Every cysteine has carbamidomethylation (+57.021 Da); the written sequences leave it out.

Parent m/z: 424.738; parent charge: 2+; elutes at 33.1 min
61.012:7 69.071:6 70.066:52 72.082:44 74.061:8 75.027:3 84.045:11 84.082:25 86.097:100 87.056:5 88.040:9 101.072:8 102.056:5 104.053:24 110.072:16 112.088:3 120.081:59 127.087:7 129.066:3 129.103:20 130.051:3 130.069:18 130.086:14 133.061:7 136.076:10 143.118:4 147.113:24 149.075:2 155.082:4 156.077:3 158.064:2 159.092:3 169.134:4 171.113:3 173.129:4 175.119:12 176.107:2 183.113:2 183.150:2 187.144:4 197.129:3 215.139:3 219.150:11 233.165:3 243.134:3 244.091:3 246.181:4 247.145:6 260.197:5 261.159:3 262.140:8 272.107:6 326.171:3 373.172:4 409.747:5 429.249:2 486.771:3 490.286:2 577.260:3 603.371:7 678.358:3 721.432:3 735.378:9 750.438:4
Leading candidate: IGNFLER - 0.45 or something unlisted - 0.55
Neutral mass: 847.461 Da
Fragment ions:
84.05  Imm-E-H2O
86.10  Imm-L/I
87.06  Imm-N
102.06  Imm-E
112.09  Imm-R-NH3
120.08  Imm-F
143.12  a2
171.11  b2
175.12  y1
678.36  y5
735.38  y6

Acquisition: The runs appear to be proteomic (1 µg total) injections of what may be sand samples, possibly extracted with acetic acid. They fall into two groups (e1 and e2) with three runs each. The proteins had been digested by trypsin. Fragmented by HCD.